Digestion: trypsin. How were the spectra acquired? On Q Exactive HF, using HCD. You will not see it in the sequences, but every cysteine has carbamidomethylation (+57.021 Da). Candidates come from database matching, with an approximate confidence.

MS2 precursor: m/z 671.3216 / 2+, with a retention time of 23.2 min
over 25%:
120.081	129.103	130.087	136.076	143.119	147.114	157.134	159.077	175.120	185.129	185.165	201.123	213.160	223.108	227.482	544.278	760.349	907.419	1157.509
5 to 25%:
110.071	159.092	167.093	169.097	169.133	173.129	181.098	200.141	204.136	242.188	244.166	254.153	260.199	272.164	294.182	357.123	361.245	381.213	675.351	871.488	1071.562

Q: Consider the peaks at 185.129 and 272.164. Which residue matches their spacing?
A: The match is serine (S): gap 87.035, residue mass 87.032.

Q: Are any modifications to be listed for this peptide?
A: No modification to report.

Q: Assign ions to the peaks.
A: y1 +K 147.114; y2 +F 294.182; y3 +S 381.213; y4 +Y 544.278; y6 +SE 760.349; y7 +F 907.419; y9 +SY 1157.509; b2 +LA 185.129; b3 +S 272.164; y1-H2O 129.103; y1-NH3 130.087; b3-H2O 254.153; a2 157.134; a3 244.166; int(AS) 159.077; F immonium 120.081; Y immonium 136.076

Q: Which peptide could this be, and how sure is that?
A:
- LASYFSEYSFK (almost certain)

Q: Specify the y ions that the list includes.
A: y1, y2, y3, y4, y6, y7 and y9.

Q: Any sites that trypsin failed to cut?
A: No missed sites.

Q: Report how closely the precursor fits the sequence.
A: The calculated m/z comes out at 671.3217, for an error of -0.2 ppm.

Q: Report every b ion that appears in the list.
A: b2 and b3.